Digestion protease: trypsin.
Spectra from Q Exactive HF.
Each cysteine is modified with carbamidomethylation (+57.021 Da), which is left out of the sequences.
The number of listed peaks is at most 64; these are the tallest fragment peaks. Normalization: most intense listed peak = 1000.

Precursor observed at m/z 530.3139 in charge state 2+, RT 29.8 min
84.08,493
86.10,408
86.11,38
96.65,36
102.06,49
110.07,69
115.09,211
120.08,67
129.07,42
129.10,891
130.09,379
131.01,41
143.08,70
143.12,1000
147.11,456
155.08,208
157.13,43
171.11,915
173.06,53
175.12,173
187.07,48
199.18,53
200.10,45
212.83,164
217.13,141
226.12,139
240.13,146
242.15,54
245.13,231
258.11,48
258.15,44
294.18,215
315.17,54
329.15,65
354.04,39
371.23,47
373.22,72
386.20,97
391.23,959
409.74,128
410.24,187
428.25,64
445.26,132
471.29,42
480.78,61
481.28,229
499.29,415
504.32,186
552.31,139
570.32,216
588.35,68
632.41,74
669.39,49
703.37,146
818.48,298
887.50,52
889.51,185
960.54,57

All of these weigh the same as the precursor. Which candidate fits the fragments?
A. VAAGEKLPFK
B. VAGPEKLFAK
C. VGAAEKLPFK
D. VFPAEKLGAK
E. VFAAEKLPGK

A

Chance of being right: 99%
Interpreted peaks: imm K-17 = 84.08 | imm L/I = 86.10 | imm E = 102.06 | AA-28 internal = 115.09 | imm F = 120.08 | AG internal = 129.07 | y1-18 = 129.10 | y1-17 = 130.09 | AA internal = 143.08 | a2 = 143.12 | y1 = 147.11 | b2 = 171.11 | GE internal = 187.07 | AAG internal = 200.10 | PF-28 internal = 217.13 | EK-18 internal = 240.13 | b3 = 242.15 | PF internal = 245.13 | EK internal = 258.15 | y2 = 294.18 | GEK internal = 315.17 | AAGE internal = 329.15 | EKL internal = 371.23 | y3-18 = 373.22 | y3 = 391.23 | y7^2 = 409.74 | GEKL internal = 428.25 | y8^2 = 445.26 | y9^2 = 480.78 | y4 = 504.32 | y5 = 632.41 | b7 = 669.39 | y7 = 818.48 | y8 = 889.51 | y9 = 960.54